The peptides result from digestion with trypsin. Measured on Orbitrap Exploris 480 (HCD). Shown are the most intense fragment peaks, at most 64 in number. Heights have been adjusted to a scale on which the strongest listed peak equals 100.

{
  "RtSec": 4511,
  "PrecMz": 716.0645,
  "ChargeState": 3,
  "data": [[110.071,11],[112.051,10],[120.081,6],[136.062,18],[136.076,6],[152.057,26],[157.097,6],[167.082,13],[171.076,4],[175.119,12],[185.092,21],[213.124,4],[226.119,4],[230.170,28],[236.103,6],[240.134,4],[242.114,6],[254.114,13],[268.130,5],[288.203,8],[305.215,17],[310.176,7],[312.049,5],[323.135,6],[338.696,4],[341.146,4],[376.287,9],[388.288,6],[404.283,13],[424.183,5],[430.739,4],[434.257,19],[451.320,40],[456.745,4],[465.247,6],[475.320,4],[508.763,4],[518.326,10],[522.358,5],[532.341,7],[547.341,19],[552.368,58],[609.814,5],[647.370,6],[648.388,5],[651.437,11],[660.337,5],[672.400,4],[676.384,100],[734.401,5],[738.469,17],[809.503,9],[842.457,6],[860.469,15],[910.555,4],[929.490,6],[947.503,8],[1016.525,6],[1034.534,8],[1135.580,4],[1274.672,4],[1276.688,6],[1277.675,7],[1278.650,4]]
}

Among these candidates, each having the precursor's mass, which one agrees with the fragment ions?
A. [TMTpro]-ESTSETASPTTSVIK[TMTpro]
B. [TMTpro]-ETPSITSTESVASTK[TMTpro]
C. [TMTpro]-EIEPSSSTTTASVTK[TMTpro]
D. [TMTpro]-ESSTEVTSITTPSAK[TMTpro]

C
The number of matched b and y ions is 2 for A, 4 for B, 13 for C and 3 for D.

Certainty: firm
Ions assigned: 157.097 = PS-CO internal, 167.082 = PS-H2O internal, 185.092 = PS internal, 305.215 = intact tag, 434.257 = b1, 451.320 = y1, 547.341 = b2, 552.368 = y2, 648.388 = a3, 651.437 = y3, 676.384 = b3, 738.469 = y4, 809.503 = y5, 842.457 = b5-H2O, 860.469 = b5, 910.555 = y6, 929.490 = b6-H2O, 947.503 = b6, 1016.525 = b7-H2O, 1034.534 = b7, 1135.580 = b8